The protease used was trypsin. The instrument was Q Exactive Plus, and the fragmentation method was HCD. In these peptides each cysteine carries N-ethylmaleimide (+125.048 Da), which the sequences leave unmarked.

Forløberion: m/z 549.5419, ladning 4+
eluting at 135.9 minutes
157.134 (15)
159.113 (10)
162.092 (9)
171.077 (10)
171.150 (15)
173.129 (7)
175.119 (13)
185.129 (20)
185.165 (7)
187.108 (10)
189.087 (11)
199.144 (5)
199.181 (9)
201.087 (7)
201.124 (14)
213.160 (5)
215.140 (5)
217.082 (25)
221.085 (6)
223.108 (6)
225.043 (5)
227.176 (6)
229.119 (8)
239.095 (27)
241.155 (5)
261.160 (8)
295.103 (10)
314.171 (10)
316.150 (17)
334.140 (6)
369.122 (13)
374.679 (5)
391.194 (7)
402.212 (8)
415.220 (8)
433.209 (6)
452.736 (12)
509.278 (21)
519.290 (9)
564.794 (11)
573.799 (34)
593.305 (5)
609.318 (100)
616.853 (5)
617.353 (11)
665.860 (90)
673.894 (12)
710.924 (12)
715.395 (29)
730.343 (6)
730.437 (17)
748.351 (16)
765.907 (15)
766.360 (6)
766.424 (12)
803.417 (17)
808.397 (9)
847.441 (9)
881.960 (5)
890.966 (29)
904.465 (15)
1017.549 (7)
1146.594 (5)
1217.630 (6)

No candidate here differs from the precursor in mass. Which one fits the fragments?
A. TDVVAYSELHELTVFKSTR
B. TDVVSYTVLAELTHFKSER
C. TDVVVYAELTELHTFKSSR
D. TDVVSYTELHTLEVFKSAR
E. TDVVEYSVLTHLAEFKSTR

B - TDVVSYTVLAELTHFKSER.

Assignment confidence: 99%
Ions assigned: y10++ 609.318, y11++ 665.860, y9++ 573.799, y15++ 890.966, y12++ 715.395, b2 217.082, y8++ 509.278, int LA 185.129, y6 803.417, b3 316.150, b7-H2O 748.351, y7 904.465, int LA-CO 157.134, int VV-CO 171.150, int TV 201.124, y1 175.119, y7++ 452.736, a2 189.087, y9-H2O++ 564.794, int VS-CO 159.113, int DVV 314.171, int VS 187.108, y4 519.290, y6++ 402.212, b4 415.220, y8 1017.549, int TV-CO 173.129, int VL-CO 185.165, int AE 201.087, y3 391.194, y10 1217.630, b7 766.360, int LT 215.140, int VL 213.160, int VV 199.144, y15-H2O++ 881.960, y9 1146.594